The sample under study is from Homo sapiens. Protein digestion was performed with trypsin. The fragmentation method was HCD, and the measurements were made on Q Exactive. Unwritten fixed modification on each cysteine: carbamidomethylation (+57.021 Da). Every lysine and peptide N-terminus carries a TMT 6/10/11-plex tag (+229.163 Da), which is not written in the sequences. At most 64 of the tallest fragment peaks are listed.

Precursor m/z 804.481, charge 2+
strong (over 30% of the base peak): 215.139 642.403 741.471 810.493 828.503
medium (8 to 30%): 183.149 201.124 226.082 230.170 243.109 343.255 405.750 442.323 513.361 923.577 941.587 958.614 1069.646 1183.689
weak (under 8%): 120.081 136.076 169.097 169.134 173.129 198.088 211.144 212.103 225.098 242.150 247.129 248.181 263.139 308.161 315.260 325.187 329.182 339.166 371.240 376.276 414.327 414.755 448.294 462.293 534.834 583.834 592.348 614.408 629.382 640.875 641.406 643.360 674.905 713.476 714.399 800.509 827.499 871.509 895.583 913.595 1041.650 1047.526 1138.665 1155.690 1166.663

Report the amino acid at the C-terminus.
That is valine (V).

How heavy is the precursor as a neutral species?
The m/z less the proton mass (1.00728), all multiplied by 2, is 1606.947 Da.

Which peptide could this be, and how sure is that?
LVAEVSLQNPLPV (prob. 0.99)

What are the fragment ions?
- y2, 215.139
- b4, 642.403
- b6, 828.503
- b5, 741.471
- b6-H2O, 810.493
- b7-H2O, 923.577
- b9, 1183.689
- b2, 442.323
- b8, 1069.646
- b3, 513.361
- b1, 343.255
- tag ion, 230.170
- b7, 941.587
- internal PL-CO, 183.149
- internal QN, 243.109
- internal SL, 201.124
- a4, 614.408
- a1, 315.260
- a5, 713.476
- internal LQ, 242.150
- internal SL-CO, 173.129
- a2, 414.327
- a9, 1155.690
- a7, 913.595
- internal NPL, 325.187
- internal NP, 212.103
- a8, 1041.650
- a6, 800.509
- internal SLQ, 329.182
- internal PL, 211.144